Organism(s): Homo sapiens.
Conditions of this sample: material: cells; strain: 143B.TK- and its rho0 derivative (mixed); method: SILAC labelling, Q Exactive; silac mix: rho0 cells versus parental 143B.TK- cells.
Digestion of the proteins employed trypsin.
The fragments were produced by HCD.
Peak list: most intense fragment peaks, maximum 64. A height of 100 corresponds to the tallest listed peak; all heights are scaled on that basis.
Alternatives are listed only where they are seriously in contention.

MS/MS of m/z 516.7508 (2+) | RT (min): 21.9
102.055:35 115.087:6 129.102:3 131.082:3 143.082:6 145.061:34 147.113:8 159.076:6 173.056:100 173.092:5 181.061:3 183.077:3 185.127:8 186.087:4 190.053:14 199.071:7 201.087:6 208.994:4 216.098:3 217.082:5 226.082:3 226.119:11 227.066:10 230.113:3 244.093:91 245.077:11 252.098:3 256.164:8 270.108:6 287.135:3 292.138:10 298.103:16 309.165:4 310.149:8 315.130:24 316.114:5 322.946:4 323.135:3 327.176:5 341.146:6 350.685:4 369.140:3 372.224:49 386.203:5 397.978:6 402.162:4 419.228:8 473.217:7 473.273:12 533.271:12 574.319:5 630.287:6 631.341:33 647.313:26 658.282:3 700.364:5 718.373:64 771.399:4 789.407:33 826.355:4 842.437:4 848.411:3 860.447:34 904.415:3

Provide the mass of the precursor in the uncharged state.
Subtract 1.00728 from the m/z and multiply the result by 2: 1031.487 Da.

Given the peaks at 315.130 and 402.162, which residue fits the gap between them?
The two peaks differ by 87.032; this matches serine (S), residue mass 87.032.

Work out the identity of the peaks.
102.055,immonium E
115.087,int(AA-CO)
129.102,y1-H2O
131.082,int(AS-CO)
143.082,int(AA)
145.061,a1
147.113,y1
159.076,int(AS)
173.056,b1
216.098,a2
226.082,b2-H2O
226.119,int(PQ)
230.113,int(AAS)
244.093,b2
287.135,a3
315.130,b3
350.685,y7-H2O++
372.224,y3
386.203,y8-H2O++
402.162,b4
473.273,y4
574.319,y5
631.341,y6
700.364,y7-H2O
718.373,y7
771.399,y8-H2O
789.407,y8
842.437,y9-H2O
860.447,y9

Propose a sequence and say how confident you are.
(carb)-EAASGTTPQK, almost certain, 99%

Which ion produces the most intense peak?
The peak at m/z 173.056 is the ion b1, which here means the first residue (E), charge 1+.

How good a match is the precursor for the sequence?
The expected m/z is 516.7515, making the error -1.3 ppm.